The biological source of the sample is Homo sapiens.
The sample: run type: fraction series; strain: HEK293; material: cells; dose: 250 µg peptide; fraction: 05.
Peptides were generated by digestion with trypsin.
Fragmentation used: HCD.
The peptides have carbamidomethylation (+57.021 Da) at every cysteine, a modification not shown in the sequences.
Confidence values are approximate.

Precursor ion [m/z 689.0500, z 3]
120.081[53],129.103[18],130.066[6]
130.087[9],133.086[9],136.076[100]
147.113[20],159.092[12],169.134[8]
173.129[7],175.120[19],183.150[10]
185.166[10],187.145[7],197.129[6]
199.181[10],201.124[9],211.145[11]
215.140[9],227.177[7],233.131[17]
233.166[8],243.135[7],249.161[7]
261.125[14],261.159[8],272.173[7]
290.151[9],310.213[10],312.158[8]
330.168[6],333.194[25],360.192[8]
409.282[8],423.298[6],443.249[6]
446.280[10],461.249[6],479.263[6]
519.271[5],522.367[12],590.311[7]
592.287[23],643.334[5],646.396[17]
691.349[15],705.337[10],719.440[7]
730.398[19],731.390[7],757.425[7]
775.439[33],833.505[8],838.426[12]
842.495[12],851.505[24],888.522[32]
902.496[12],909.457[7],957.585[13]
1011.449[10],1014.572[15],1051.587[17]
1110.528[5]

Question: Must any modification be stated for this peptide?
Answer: No modifications to list.

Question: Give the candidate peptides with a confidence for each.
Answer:
#1 IPIVVGGTNYYIESLLWK (very strong, 99%)

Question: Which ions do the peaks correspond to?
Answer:
136.076,imm(Y)
775.439,y(6)
888.522,y(7)
333.194,y(2)
851.505,b(9)
147.113,y(1)
129.103,y(1)-H2O
646.396,y(5)
1051.587,y(8)
1014.572,b(10)
159.092,imm(W)
522.367,b(5)
211.145,b(2)
183.150,a(2)
199.181,int. LL-CO
446.280,y(3)
310.213,int. PIV
201.124,int. SL
215.140,int. IE-CO
130.087,y(1)-NH3
312.158,int. IES-H2O
409.282,int. PIVV
173.129,int. SL-CO
227.177,int. LL
757.425,y(6)-H2O
243.135,int. IE
423.298,b(4)
330.168,int. IES
443.249,int. IESL

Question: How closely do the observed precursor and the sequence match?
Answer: The theoretical value, m/z 689.0505, yields a relative error of -0.7 ppm.

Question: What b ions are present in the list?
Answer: b2, b4, b5, b9 and b10.